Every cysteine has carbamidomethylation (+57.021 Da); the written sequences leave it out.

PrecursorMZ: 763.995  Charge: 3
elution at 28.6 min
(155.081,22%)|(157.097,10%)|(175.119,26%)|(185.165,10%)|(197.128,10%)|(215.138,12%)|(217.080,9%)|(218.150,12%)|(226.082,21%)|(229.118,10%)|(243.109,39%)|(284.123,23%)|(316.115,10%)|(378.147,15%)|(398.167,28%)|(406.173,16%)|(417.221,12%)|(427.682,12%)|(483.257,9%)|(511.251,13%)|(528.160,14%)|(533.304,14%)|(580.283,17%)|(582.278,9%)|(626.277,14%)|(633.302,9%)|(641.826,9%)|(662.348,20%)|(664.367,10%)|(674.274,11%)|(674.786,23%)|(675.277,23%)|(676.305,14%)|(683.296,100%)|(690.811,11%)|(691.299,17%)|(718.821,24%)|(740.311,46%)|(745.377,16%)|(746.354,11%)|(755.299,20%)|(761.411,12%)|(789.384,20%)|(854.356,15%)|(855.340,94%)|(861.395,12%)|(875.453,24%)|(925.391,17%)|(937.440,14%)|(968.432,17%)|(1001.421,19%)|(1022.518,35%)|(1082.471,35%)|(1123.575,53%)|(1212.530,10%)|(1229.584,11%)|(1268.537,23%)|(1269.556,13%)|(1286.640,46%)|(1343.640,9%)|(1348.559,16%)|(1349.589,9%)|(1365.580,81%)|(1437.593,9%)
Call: YCGM(+15.99)LNVAPGENLDCYNQR, 99%
Modified residues: oxidation on M4
Chemical formula: C94H144N28O33S3
Calculated monoisotopic mass: 2288.9613 Da
Matched intensity: 55%
Backbone bonds with an ion: 11 of 18
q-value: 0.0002
Observed mass: 2288.963 Da
Peak identities:
ion	m/z
y1	175.119
y3	417.221
y4	580.283
y5	740.311
y6	855.340
y7	968.432
y8	1082.471
y10	1268.537
y11	1365.580
y11(2+)	683.296
y12(2+)	718.821
b4	528.160
b7	854.356
b8	925.391
y11-17	1348.559
y11-17(2+)	674.786
b8-64	861.395
int. PG	155.081
int. LD	229.118
int. NQ	243.109
int. PGE	284.123
int. PGEN	398.167
int. YNQ	406.173
int. PGENL	511.251
int. PGENLD	626.277

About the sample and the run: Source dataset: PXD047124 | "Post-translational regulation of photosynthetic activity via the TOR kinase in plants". The sample under study is from Nicotiana benthamiana. Protease for the digest: trypsin. Spectra were recorded on Q Exactive using HCD fragmentation.